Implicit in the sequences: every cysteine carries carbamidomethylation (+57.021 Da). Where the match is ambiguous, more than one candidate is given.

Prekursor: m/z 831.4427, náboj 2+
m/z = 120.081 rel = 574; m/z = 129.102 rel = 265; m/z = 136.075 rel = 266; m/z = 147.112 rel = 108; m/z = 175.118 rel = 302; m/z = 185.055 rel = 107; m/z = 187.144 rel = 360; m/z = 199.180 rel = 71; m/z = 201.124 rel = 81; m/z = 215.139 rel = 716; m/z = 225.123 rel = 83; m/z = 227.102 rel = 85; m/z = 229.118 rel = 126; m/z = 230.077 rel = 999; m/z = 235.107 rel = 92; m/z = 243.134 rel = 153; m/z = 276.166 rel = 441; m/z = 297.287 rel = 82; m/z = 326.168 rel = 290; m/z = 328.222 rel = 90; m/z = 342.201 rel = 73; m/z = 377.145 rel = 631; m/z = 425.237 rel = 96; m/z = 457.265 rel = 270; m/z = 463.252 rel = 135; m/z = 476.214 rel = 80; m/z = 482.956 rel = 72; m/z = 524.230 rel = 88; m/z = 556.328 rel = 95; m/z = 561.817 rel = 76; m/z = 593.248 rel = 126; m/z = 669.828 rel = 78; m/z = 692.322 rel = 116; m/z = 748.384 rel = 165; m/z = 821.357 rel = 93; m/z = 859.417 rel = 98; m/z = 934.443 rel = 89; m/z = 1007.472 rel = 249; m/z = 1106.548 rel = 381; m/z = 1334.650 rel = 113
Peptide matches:
* TLIEVVMQAVDASTGK 0.99
Theoretical neutral mass: 1660.8706 Da | Error: +0.2 ppm | Explained intensity: 37% | Measured neutral mass: 1660.871 Da
Fragment ions:
- b2, 215.139
- y11, 1106.548
- a2, 187.144
- b4, 457.265
- y1-H2O, 129.102
- y10, 1007.472
- y8, 748.384
- y5, 463.252
- y13, 1334.650
- y1, 147.112
- y9-NH3, 859.417
- b5, 556.328
- b3, 328.222
- IEV internal, 342.201

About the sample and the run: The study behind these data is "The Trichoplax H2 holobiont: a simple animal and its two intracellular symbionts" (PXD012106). The sample is from Trichoplax sp. H2. Sample conditions: material: whole animals. Digestion protease: trypsin. The instrument in this experiment was Q Exactive; ions were fragmented by HCD.